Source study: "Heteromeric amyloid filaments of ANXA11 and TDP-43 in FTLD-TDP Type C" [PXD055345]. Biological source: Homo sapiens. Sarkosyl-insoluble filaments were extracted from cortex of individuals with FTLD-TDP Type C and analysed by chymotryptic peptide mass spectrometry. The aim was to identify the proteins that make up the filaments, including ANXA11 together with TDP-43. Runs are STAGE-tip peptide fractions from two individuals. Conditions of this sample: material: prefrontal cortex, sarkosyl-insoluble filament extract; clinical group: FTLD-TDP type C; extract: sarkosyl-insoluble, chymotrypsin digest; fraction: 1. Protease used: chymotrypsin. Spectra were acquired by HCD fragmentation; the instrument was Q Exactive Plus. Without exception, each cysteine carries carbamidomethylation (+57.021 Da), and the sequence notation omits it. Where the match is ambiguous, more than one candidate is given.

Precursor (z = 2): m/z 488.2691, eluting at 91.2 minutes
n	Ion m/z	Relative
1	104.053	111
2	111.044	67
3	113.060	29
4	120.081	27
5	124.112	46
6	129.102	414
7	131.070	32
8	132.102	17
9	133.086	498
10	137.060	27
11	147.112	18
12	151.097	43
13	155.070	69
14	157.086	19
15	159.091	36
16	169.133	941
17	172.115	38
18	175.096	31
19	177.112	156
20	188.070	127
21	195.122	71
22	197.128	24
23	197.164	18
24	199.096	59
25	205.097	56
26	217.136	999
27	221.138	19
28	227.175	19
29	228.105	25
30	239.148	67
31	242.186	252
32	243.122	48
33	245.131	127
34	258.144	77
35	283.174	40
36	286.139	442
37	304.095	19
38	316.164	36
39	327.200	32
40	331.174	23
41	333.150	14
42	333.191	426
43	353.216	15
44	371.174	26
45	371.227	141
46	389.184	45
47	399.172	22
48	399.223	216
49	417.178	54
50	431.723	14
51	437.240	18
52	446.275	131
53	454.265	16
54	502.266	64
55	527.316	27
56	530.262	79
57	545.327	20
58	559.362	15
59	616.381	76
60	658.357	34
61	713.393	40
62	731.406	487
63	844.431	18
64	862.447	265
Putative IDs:
* IMN(+0.98)GIIKW (confidence 0.99)
Modifications: deamidation on N3
Error: -2.3 ppm
Bond coverage: 7 of 7
Protein match: Vesicle-fusing ATPase (NSF, P46459)
Location: 503-510
Protein's organism: Homo sapiens
Neutral mass: 974.524 Da
Order not fixed by the main ion series: none
Peak annotations:
* 104.053 = Imm-M
* 159.091 = Imm-W
* 205.097 = y1
* 217.136 = a2
* 245.131 = b2
* 286.139 = N(+0.98)GI internal
* 304.095 = MN(+0.98)G internal
* 316.164 = y2-NH3
* 333.191 = y2
* 389.184 = a4
* 399.172 = b4-H2O
* 399.223 = N(+0.98)GII internal
* 417.178 = b4
* 431.723 = y7++
* 446.275 = y3
* 502.266 = a5
* 530.262 = b5
* 559.362 = y4
* 616.381 = y5
* 731.406 = y6
* 862.447 = y7